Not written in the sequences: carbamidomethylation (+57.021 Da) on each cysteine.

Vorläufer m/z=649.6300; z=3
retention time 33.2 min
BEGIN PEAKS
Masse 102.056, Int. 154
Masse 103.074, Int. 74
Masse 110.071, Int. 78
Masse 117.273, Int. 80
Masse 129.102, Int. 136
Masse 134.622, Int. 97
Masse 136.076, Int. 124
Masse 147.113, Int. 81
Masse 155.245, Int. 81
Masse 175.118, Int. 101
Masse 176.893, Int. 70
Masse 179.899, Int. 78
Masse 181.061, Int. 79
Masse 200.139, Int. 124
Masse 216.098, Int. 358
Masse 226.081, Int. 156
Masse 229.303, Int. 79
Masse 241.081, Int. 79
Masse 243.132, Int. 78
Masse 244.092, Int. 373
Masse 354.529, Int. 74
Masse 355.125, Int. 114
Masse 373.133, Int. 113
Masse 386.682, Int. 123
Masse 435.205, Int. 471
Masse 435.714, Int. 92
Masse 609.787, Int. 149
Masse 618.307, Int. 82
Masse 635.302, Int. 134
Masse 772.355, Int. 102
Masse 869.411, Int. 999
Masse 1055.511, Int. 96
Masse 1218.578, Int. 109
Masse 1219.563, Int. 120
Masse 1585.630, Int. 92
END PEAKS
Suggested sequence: NEEENIYSVPHDSTQGK (near certain, 99%)
Elemental formula: C81H123N23O33; Monoisotopic mass: 1945.8654 Da; Error: +1.4 ppm; Explained intensity: 72%; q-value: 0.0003; Protein: Rho GTPase-activating protein 35 (ARHGAP35, Q9NRY4)
What each peak is: 102.056 is imm(E) | 110.071 is imm(H) | 129.102 is y1-H2O | 136.076 is imm(Y) | 147.113 is y1 | 216.098 is a2 | 226.081 is b2-H2O | 244.092 is b2 | 355.125 is b3-H2O | 373.133 is b3 | 386.682 is y7²⁺ | 435.205 is y8²⁺ | 609.787 is y11²⁺ | 635.302 is y6 | 772.355 is y7 | 869.411 is y8 | 1055.511 is y10 | 1218.578 is y11

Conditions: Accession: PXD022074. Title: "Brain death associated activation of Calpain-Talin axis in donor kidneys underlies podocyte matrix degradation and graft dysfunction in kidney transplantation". The specimen is from Homo sapiens. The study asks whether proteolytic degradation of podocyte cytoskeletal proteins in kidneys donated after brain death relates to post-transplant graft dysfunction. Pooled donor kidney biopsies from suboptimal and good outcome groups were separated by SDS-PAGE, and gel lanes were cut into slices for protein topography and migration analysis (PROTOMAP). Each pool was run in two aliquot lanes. The sample: run type: fraction series; material: kidney cortex biopsy, pooled; fraction: gel slice 05. Digestion was done with trypsin. Measured on Q Exactive HF.